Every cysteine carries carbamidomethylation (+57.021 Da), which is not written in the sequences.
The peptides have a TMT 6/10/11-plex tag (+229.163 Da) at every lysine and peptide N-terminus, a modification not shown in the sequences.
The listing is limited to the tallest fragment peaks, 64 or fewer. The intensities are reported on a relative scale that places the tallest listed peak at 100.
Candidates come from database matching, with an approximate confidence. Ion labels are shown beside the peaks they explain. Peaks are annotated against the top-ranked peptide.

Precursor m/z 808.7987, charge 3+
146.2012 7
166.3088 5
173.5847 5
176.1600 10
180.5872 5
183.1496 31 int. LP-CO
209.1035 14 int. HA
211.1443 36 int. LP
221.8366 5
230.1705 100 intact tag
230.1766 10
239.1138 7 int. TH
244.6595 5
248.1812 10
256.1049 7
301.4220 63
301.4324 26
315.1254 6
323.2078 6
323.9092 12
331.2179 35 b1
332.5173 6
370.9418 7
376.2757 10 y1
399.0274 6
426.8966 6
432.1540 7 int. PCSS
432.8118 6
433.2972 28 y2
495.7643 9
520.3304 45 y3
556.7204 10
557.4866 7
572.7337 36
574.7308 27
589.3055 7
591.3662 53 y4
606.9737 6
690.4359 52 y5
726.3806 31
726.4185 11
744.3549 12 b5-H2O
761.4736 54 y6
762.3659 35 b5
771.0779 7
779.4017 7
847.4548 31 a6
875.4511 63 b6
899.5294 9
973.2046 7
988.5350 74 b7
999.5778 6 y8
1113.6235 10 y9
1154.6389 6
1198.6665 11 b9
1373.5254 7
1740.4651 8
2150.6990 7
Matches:
1. TPCSSLLPLLNTHAVASGK, almost certain
Chemical formula: C101[13C]8H184N26[15N]2O31S
Calculated mass: 2423.3612 Da
Share of listed intensity explained: 63%
Precursor neutral mass: 2423.374 Da

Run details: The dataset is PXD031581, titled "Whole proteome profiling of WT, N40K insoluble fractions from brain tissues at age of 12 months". Taxonomy: Mus musculus. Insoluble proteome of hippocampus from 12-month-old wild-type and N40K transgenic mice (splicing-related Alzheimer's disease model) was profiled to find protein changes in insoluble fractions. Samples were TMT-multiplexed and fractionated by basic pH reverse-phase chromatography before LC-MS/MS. The sample: run type: fraction series; material: hippocampus; time: 12 months of age; extract: RIPA-insoluble fraction (8 M urea, 2% SDS); tmt mix: wild type and N40K transgenic; fraction: 34. Digested with trypsin. Instrument: Q Exactive HF; fragmentation: HCD.